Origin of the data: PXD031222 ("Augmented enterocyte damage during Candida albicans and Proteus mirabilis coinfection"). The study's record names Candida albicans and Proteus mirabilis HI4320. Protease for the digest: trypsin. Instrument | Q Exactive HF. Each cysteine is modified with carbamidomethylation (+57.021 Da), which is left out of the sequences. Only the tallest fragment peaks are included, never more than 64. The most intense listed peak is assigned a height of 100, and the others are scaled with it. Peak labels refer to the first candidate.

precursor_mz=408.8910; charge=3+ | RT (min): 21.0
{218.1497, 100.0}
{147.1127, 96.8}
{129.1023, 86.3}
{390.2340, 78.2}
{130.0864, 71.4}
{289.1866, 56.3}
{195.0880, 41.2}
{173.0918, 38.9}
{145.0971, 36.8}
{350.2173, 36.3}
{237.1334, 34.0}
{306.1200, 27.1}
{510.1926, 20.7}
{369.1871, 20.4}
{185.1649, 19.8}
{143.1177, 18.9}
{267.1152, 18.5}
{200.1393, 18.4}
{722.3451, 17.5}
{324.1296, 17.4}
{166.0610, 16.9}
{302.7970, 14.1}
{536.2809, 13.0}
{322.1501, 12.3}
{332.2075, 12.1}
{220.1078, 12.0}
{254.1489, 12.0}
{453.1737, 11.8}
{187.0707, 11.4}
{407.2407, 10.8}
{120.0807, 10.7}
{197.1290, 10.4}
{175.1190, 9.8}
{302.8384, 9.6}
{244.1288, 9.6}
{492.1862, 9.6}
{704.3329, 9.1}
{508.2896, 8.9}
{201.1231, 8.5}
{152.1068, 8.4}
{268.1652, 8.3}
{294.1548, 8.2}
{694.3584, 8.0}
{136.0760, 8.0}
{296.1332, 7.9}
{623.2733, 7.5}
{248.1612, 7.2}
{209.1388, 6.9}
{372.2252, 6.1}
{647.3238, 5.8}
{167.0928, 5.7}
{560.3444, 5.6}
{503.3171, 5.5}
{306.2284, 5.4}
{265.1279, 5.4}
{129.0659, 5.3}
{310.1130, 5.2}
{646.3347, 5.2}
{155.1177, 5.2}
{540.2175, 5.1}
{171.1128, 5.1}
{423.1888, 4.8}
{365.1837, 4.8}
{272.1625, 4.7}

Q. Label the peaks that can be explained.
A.
ion	m/z
y1 +K	147.1127
y2 +A	218.1497
y3 +A	289.1866
y3²⁺	145.0971
y4 +T	390.2340
y5 +L	503.3171
y6 +G	560.3444
b3 +LVH	350.2173
b4 +G	407.2407
b5 +E	536.2809
b7 +EG	722.3451
y1-H2O	129.1023
y1-NH3	130.0864
y2-H2O	200.1393
y2-NH3	201.1231
y3-NH3	272.1625
y4-H2O	372.2252
b3-H2O	332.2075
b7-H2O	704.3329
a2	185.1649
a5	508.2896
internal-GL-CO	143.1177
internal-HG-CO	167.0928
internal-GL	171.1128
internal-TA	173.0918
internal-GE	187.0707
internal-HG	195.0880
internal-VH-CO	209.1388
internal-VH	237.1334
internal-TAA	244.1288
internal-VHG	294.1548
internal-HGE-H2O	306.1200
internal-HGE	324.1296
internal-HGEE	453.1737

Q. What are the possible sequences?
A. {"LVHGEEGLTAAK": "near certain"}

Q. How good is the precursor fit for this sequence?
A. A theoretical m/z of 408.8909 puts the error at +0.1 ppm.